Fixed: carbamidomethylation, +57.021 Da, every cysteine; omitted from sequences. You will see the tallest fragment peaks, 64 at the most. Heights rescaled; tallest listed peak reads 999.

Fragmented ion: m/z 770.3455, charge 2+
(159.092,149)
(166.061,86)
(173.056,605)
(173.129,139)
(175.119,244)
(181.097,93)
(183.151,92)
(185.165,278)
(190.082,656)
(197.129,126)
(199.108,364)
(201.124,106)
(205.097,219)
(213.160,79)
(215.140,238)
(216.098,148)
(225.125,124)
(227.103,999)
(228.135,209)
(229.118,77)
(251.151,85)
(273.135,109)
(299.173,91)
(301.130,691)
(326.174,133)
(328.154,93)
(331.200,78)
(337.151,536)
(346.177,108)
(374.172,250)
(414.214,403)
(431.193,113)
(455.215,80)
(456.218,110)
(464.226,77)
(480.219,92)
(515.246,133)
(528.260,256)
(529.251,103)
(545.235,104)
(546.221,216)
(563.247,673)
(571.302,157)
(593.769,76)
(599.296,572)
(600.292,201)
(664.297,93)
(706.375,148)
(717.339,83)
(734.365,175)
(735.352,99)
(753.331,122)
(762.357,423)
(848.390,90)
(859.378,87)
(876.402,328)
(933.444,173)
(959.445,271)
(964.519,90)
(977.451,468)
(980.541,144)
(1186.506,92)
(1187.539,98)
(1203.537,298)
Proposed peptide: YHLNAYNTPEFGN
Confidence: high
Theoretical neutral mass: 1538.6790 Da | Explained intensity: 73% | Cleavages seen: 9 of 12 | Measured neutral mass: 1538.676 Da | Peptide ends: one end was not made by the enzyme
Ions assigned: internal PE 227.10; b2 301.13; y5 563.25; y2 190.08; y2-NH3 173.06; b5 599.30; y3 337.15; b8 977.45; b6 762.36; b3 414.21; internal TP 199.11; b7 876.40; b10 1203.54; b8-H2O 959.45; b4 528.26; internal PEF 374.17; internal FG 205.10; y5-NH3 546.22; internal LN 228.14; a6 734.37; a5 571.30; internal NT 216.10; internal PEFG 431.19; a2 273.14; y5-H2O 545.24; internal TPE 328.15; y6 664.30; internal TP-H2O 181.10; b8-H2O++ 480.22; b10-NH3 1186.51; internal LNA 299.17; b7-NH3 859.38; internal HL 251.15; b10-NH3++ 593.77

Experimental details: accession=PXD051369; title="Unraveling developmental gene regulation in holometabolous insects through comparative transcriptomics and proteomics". Species sampled: Bombyx mori. Recorded for this sample: material: whole animal; time: egg, freshly laid (white); stage: egg. Proteins were cut into peptides with trypsin. The fragmentation method was HCD, and the measurements were made on Orbitrap Exploris 480.